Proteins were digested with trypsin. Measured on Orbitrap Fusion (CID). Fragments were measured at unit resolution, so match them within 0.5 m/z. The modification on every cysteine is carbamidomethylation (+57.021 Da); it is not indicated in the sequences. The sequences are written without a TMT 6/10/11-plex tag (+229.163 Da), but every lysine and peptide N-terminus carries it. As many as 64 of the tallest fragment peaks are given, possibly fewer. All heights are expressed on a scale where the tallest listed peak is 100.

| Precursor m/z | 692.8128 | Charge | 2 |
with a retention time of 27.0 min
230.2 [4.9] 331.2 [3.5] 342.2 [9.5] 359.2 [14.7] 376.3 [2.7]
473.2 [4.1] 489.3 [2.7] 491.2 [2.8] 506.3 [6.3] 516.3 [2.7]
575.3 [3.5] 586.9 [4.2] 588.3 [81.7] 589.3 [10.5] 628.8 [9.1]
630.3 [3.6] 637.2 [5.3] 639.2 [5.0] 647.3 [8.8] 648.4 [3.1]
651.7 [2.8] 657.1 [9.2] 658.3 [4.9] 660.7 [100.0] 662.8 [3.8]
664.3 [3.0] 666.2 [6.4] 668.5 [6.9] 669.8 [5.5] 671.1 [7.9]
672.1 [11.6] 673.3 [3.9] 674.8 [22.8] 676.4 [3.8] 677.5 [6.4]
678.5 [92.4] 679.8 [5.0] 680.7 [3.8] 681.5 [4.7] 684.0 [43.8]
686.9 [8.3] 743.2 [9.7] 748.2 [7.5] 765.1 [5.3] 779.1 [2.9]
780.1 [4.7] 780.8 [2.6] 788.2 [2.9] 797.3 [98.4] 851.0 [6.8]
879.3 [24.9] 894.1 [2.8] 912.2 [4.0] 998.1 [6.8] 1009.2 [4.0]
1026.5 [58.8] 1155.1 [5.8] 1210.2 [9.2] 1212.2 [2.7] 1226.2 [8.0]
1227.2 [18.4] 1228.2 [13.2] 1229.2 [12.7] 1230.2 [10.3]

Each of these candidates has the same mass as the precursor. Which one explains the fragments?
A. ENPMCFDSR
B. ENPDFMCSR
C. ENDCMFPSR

C fits best.

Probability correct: 99%
Interpreted peaks: [(506.3, "y4"), (637.2, "y5"), (797.3, "y6"), (1026.5, "y8"), (473.2, "b2"), (588.3, "b3"), (748.2, "b4"), (879.3, "b5"), (342.2, "y3-NH3"), (489.3, "y4-NH3"), (331.2, "a1"), (359.2, "y3 or b1"), (684.0, "p-H2O++"), (589.3, "b3 M+1")]